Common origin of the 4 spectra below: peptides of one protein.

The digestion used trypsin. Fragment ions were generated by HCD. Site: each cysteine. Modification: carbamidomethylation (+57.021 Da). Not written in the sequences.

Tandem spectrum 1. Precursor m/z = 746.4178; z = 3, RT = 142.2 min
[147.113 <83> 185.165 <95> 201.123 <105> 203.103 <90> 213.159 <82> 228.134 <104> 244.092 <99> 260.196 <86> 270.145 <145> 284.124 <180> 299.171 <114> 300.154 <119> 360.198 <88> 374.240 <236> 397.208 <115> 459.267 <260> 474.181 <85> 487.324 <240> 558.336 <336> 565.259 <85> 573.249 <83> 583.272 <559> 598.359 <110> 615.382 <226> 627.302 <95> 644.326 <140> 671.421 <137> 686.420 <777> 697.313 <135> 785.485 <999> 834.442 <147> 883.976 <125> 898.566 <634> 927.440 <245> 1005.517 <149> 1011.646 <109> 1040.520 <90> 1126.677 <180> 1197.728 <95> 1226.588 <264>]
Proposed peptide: VSTIENPGELADIIVAQLNLK [very high, 99%]
Annotation:
y1: 147.113
int IV-CO: 185.165
int IV: 213.159
int LN: 228.134
int EN: 244.092
y2: 260.196
b3-H2O: 270.145
int PGE: 284.124
int VAQ: 299.171
int GEL: 300.154
y3: 374.240
int PGEL: 397.208
y4: 487.324
int PGELAD: 583.272
y5-NH3: 598.359
y5: 615.382
b6-NH3: 627.302
b6: 644.326
y6: 686.420
y7: 785.485
y8: 898.566
b9: 927.440
y9: 1011.646
b10: 1040.520
y10: 1126.677
y11: 1197.728
b12: 1226.588

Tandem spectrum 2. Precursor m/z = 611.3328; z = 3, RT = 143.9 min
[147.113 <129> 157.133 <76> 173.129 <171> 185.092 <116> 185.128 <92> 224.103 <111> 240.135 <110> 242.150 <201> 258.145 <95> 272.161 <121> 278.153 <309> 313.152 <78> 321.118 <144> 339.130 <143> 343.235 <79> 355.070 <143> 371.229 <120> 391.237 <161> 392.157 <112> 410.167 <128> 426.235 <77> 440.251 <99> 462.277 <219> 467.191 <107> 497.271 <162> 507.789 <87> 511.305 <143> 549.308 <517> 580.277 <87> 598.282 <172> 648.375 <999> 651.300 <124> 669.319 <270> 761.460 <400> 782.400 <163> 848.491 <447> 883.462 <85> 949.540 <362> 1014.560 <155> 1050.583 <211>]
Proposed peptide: DGPSAGIALTTSIVSAIMK [very high, 99%]
Annotation:
y1: 147.113
int IA-CO: 157.133
int PS: 185.092
int IA: 185.128
int VSA-H2O: 240.135
int AGI: 242.150
int VSA: 258.145
int SAI: 272.161
y2: 278.153
int GPSA: 313.152
b4-H2O: 339.130
int IVSA: 371.229
y3: 391.237
b5-H2O: 410.167
int PSAGI: 426.235
y4: 462.277
b6-H2O: 467.191
int PSAGIA: 497.271
y5: 549.308
b7-H2O: 580.277
b7: 598.282
y6: 648.375
b8: 669.319
y7: 761.460
b9: 782.400
y8: 848.491
b10: 883.462
y9: 949.540
y10: 1050.583

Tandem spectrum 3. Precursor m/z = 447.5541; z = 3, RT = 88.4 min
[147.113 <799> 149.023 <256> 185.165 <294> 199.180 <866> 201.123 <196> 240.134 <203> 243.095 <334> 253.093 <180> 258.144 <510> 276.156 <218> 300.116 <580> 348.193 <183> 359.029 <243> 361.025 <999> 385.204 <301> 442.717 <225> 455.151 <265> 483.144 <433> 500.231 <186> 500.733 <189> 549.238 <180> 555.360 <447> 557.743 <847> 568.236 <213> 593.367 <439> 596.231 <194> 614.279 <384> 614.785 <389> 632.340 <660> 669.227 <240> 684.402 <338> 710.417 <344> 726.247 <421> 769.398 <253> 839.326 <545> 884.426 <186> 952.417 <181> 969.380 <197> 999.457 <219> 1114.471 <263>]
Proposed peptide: ILDDDHWGLEK [very high, 99%]
Annotation:
y1: 147.113
a2: 199.180
int DH: 253.093
y2-H2O: 258.144
y2: 276.156
y6²⁺: 385.204
y7²⁺: 442.717
int DDDH: 483.144
y8²⁺: 500.231
y8²⁺ iso1: 500.733
y9²⁺: 557.743
y10²⁺: 614.279
y10²⁺ iso1: 614.785
y5: 632.340
y6: 769.398
y7: 884.426
b8: 952.417
y8: 999.457
y9: 1114.471

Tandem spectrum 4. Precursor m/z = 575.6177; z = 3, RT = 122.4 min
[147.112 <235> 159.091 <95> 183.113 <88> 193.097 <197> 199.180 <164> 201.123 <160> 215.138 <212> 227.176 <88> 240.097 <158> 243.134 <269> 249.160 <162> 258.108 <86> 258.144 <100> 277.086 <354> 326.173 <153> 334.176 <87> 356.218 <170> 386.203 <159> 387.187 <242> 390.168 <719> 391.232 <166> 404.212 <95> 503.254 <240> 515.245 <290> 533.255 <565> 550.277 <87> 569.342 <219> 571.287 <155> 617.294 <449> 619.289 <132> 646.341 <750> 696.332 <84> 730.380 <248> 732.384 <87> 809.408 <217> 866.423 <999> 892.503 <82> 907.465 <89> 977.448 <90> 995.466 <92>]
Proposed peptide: M[Oxidation]EIINLEGYIEQEK [very high, 99%]
Annotation:
y1: 147.112
int II-CO: 199.180
int EI-CO: 215.138
int II: 227.176
int EQ-H2O: 240.097
int EI: 243.134
int EQ: 258.108
y2-H2O: 258.144
b2: 277.086
int GYI: 334.176
int EII: 356.218
y3-H2O: 386.203
y3-NH3: 387.187
b3: 390.168
y3: 404.212
b4: 503.254
y4-H2O: 515.245
y4: 533.255
b5: 617.294
y5: 646.341
b6: 730.380
y6: 809.408
y7: 866.423
y8-H2O: 977.448
y8: 995.466

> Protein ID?
Lon protease (lon, A0A161PEK6, Bdellovibrio bacteriovorus).

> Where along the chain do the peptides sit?
VSTIENPGELADIIVAQLNLK (154-174), ILDDDHWGLEK (317-327), MEIINLEGYIEQEK (484-497), DGPSAGIALTTSIVSAIMK (707-725).

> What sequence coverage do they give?
Sequence coverage is 8% (65 of 834 residues).